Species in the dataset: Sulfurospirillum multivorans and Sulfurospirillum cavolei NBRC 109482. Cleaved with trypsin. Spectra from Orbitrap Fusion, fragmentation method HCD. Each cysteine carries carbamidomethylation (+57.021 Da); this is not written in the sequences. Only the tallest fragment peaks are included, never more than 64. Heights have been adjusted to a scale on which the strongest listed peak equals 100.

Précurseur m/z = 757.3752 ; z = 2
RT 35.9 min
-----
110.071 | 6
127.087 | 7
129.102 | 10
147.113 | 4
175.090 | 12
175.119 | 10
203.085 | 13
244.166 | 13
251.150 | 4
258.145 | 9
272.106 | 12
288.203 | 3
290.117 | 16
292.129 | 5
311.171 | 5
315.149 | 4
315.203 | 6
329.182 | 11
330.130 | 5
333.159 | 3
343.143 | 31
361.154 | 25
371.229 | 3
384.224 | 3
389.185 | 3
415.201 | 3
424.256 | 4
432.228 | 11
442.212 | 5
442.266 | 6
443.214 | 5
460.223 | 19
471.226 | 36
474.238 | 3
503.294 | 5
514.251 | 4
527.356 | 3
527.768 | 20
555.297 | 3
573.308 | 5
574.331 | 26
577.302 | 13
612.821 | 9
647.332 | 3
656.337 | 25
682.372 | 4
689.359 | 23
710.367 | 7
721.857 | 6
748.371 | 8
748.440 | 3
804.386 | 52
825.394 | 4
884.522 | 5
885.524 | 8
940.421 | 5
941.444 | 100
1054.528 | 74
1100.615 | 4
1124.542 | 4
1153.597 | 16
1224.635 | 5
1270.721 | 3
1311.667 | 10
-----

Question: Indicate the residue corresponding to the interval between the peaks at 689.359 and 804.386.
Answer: The residue mass of aspartate (D) is 115.027, which matches the gap of 115.027.

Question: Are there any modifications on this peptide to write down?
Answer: No modification to report.

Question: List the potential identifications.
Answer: AMSAVLHDDASQIR, firm, 99%

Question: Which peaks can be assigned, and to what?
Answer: y(1) (175.119); y(2) (288.203); y(4) (503.294); y(5) (574.331); y(6) (689.359); y(7) (804.386); y(8) (941.444); y(8)^2+ (471.226); y(9) (1054.528); y(9)^2+ (527.768); y(10) (1153.597); y(10)^2+ (577.302); y(11) (1224.635); y(11)^2+ (612.821); y(12) (1311.667); y(12)^2+ (656.337); y(13)^2+ (721.857); b(2) (203.085); b(3) (290.117); b(4) (361.154); b(5) (460.223); b(6) (573.308); b(7) (710.367); b(8) (825.394); b(9) (940.421); y(12)-H2O^2+ (647.332); b(3)-H2O (272.106); b(4)-H2O (343.143); b(5)-H2O (442.212); b(6)-H2O (555.297); a(2) (175.090); a(4) (333.159); a(5) (432.228); a(7) (682.372); p-H2O^2+ (748.371); internal LH (251.150); internal SAV (258.145); internal SQI-H2O (311.171); internal SQI (329.182); internal SAVL (371.229); internal MSAV (389.185); immonium H (110.071)